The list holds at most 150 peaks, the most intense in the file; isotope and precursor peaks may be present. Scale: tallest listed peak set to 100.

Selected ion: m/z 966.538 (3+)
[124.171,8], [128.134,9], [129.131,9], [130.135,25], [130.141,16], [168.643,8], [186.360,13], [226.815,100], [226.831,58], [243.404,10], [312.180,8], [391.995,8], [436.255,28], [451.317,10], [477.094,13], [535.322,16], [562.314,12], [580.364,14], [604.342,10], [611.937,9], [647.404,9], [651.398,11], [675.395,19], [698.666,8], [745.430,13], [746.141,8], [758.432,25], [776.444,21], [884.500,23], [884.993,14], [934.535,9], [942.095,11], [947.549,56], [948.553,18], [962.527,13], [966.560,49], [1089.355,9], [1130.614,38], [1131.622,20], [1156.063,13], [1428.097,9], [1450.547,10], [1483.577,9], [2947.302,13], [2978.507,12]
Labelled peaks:
y1 +K[+304.2071]	451.317
y2 +Q[+0.9840]	580.364
y3 +A	651.398
y6 +PQA	947.549
y14^2	884.500
b3 +[+304.2071]-AGE	562.314
b4 +I	675.395
b5 +T	776.444
b6 +W	962.527
b8 +PA	1130.614
b5-H2O	758.432
a4	647.404
a6	934.535
internal PPIQ	436.255
internal PPIQV	535.322
internal PAPPIQ	604.342
tag reporter	128.134
tag reporter	129.131
tag reporter	130.135
tag reporter	130.141
y6+i	948.553
b8+i	1131.622
Candidates, best first:
1) [+304.2071]-AGEITWPAPPIQVSAQPQAAQ[+0.9840]K[+304.2071], very likely, 90%
Mods: a TMTpro tag on the N-terminus, deamidation on Q21 and a TMTpro tag on K22
Intensity explained: 50%

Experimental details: Protease for the digest: trypsin. Instrument for these spectra: Orbitrap Fusion Lumos.